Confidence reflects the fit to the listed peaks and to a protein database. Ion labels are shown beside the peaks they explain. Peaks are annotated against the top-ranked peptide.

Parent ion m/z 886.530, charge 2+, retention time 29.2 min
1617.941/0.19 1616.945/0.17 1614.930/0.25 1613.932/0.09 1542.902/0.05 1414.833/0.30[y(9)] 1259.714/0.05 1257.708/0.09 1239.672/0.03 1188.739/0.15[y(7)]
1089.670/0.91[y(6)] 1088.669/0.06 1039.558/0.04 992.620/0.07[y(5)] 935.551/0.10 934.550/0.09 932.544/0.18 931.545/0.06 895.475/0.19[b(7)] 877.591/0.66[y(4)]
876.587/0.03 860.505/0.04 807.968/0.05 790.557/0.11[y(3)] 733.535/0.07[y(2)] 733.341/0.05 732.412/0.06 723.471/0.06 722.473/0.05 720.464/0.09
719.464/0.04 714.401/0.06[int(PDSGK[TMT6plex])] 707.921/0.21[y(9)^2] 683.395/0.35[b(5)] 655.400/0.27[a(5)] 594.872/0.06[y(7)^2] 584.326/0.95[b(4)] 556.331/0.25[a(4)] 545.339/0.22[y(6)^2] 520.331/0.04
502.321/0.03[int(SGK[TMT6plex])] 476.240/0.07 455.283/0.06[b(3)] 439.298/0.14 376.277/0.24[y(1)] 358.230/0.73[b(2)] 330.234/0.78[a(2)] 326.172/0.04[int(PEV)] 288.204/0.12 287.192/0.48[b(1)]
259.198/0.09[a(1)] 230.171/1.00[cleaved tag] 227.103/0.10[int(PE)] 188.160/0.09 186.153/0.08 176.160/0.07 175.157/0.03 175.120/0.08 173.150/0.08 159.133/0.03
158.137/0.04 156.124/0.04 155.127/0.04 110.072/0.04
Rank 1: [TMT6plex]-GAPEVPDSGK[TMT6plex]K[TMT6plex] (near certain, 99%)
PTMs: a TMT 6/10/11-plex tag on the N-terminus, a TMT 6/10/11-plex tag on K10 and a TMT 6/10/11-plex tag on K11 | Organism: Mus musculus | Neutral mass: 1771.045 Da | Stretches of unproven order: none

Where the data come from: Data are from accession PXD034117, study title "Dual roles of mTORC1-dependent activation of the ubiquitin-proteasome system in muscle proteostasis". organism=Mus musculus. Recorded for this sample: material: skeletal muscle. Peptides were generated by digestion with trypsin. Acquisition instrument: Q Exactive HF.